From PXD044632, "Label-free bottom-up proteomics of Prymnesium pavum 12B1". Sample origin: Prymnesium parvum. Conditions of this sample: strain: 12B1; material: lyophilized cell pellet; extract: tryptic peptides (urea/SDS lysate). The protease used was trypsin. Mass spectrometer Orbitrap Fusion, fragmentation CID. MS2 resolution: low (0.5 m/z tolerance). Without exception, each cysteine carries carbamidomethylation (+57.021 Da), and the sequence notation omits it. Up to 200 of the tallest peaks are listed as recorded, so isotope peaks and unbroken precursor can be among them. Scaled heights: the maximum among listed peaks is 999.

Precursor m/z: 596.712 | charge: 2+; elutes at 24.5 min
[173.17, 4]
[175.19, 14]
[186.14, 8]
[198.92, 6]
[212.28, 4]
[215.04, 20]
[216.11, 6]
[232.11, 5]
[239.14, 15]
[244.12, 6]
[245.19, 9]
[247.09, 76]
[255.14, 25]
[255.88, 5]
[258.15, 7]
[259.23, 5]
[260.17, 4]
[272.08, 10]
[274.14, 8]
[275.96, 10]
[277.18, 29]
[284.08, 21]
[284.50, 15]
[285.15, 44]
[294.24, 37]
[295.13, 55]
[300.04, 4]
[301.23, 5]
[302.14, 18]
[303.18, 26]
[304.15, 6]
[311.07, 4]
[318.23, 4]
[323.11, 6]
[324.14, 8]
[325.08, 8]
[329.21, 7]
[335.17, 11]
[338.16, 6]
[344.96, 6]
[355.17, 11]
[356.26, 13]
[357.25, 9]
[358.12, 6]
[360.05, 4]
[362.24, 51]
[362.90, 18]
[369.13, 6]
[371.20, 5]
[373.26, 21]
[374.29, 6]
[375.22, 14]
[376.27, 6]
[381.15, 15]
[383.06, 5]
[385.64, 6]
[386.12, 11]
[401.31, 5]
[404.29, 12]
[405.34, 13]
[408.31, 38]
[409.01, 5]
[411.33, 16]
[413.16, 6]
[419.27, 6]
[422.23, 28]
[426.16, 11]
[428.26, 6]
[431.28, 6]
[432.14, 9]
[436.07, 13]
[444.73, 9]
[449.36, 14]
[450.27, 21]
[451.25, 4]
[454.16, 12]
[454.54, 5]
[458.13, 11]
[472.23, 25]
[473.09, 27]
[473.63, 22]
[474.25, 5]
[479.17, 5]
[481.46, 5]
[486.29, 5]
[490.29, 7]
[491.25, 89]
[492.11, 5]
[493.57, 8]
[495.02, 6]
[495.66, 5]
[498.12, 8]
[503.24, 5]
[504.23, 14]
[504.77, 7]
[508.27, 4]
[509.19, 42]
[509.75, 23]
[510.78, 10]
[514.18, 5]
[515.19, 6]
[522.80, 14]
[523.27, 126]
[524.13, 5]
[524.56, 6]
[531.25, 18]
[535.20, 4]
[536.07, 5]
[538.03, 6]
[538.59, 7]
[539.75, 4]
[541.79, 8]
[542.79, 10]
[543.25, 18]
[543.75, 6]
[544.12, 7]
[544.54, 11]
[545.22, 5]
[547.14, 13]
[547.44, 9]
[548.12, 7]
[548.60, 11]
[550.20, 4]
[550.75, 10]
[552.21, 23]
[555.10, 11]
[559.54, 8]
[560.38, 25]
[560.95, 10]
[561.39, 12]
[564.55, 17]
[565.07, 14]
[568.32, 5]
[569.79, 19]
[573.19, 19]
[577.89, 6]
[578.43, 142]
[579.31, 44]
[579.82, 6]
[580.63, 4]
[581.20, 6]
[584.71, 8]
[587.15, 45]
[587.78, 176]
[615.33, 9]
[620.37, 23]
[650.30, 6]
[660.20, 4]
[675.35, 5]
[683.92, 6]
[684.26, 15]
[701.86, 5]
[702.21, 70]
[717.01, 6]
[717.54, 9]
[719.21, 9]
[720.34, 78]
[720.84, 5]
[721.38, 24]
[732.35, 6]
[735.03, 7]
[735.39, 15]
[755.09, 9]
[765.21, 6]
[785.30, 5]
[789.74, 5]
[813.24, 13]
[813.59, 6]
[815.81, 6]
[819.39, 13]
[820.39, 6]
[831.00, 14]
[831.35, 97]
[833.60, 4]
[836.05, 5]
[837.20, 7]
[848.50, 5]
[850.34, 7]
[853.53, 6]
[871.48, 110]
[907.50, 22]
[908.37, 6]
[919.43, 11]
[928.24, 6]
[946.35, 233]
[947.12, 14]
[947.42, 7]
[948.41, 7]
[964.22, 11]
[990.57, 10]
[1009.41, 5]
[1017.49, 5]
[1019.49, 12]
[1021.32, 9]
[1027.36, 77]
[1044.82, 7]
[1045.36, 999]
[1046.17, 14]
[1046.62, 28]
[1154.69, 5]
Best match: GGGGGGDDEEDVE [99%]
Calculated mass: 1191.4164 Da
Matched intensity: 44%
Bond coverage: 6 of 12
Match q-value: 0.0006
From protein: 40S ribosomal protein S9 (AB1Y20_003902, A0AB34J926)
Position in protein: 183-195
Residues whose order the peaks leave open: G6-D8
Peak labels: 247.09: y2 | 362.24: y3 | 491.25: y4 | 492.11: y4 iso1 | 587.78: precursor-18^2 | 620.37: y5 | 702.21: b9 | 831.35: b10 | 907.50: y8 | 908.37: y8 iso1 | 946.35: b11 | 1027.36: b12-18 | 1045.36: b12 | 1046.17: b12 iso1